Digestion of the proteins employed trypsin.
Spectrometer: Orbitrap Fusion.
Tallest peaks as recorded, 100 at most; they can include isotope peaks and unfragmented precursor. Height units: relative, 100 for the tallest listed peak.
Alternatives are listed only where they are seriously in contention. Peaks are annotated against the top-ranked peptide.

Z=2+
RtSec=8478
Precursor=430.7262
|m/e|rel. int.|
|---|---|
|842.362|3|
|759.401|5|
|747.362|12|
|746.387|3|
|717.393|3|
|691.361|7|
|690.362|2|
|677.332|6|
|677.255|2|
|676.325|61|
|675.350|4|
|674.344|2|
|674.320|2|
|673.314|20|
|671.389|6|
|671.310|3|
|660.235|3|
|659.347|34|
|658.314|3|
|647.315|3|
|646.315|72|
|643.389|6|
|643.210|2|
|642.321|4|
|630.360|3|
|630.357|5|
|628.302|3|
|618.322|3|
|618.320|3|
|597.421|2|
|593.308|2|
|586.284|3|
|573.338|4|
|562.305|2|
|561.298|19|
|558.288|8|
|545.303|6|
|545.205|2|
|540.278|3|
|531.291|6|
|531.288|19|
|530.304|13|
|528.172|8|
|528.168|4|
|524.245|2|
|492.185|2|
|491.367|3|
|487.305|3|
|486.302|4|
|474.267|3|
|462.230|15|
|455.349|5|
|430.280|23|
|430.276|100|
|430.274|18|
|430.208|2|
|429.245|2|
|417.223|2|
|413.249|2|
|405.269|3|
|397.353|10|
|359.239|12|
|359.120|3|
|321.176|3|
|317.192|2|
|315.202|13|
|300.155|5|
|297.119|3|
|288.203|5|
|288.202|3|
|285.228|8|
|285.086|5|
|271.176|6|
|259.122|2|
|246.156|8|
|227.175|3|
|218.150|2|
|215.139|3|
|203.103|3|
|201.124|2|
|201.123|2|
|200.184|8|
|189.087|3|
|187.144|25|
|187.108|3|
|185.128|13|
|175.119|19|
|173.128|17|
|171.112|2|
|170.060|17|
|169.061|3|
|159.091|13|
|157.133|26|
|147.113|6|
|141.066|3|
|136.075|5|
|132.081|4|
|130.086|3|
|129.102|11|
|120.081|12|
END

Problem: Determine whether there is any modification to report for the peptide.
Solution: No, there is none to report.

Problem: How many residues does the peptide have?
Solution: Peptide length = 8 residues.

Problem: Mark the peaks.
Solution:
175.119  y(1) +R
246.156  y(2) +A
462.230  y(4) +SE
561.298  y(5) +V
676.325  y(6) +D
185.128  b(2) +AL
300.155  b(3) +D
658.314  y(6)-H2O
157.133  a(2)
562.305  y(5) 13C
677.332  y(6) 13C

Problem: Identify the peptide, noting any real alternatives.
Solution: ALDVSEAR
Probability correct: 0.90
Alternative assignments: none

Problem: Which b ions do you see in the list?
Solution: b2 and b3.